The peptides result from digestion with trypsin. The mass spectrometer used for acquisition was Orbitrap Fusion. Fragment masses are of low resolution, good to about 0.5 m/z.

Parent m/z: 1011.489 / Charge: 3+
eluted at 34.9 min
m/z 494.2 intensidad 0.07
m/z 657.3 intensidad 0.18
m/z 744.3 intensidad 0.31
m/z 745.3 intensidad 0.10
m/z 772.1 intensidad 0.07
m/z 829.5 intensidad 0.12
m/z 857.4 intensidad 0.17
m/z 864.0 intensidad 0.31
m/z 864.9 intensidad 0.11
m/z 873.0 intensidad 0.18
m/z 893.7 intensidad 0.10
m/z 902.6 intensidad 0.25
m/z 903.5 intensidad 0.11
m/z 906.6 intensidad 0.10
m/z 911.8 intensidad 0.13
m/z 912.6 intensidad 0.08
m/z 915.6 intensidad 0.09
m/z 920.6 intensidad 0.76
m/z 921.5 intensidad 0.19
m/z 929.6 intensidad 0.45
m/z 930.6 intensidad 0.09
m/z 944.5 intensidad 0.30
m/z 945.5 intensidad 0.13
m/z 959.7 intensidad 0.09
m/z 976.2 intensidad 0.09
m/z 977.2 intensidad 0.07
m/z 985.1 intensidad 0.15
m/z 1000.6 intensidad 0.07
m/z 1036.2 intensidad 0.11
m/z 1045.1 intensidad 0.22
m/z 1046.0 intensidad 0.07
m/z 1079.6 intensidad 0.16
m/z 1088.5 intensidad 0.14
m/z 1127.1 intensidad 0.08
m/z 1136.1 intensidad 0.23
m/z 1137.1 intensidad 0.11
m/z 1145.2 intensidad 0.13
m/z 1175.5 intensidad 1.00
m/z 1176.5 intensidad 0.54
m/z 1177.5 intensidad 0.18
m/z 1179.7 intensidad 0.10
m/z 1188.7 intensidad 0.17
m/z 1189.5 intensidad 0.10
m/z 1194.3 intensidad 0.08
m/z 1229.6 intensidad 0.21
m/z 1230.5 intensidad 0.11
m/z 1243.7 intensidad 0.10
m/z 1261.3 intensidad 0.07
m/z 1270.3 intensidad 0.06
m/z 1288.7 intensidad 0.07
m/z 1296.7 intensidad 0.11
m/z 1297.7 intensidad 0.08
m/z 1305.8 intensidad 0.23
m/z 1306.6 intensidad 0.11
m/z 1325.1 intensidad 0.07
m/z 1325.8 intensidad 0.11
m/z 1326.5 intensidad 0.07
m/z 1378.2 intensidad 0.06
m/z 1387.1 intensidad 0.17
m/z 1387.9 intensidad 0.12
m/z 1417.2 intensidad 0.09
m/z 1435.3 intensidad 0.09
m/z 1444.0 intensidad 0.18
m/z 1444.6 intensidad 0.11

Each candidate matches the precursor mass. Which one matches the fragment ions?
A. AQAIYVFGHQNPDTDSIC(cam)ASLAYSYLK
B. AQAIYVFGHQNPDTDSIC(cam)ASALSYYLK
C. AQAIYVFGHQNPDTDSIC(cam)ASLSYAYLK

AQAIYVFGHQNPDTDSIC(cam)ASLSYAYLK, labeled C.

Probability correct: 99%
Fragment matches:
y4: 494.2
y5: 657.3
y6: 744.3
y6 iso1: 745.3
b14^2: 772.1
b15^2 or y22^3: 829.5
y7: 857.4
b16-H2O^2: 864.0
b16^2: 873.0
y16^2: 902.6
b17-H2O^2: 920.6
b17^2: 929.6
y8: 944.5
y8 iso1: 945.5
y17^2: 959.7
b18-H2O^2: 1000.6
b19-H2O^2: 1036.2
b19^2: 1045.1
b20-H2O^2: 1079.6
b20^2: 1088.5
b21-H2O^2: 1136.1
b21^2: 1145.2
y10: 1175.5
y10 iso1: 1176.5
b22-H2O^2: 1179.7
b22^2: 1188.7
y21^2: 1194.3
b11: 1229.6
b11 iso1: 1230.5
y22^2: 1243.7
b23^2: 1270.3
y11: 1288.7
b24-H2O^2: 1296.7
b24^2: 1305.8
y23^2: 1325.1
b12: 1326.5
b25-H2O^2: 1378.2
b25^2: 1387.1
y25^2: 1417.2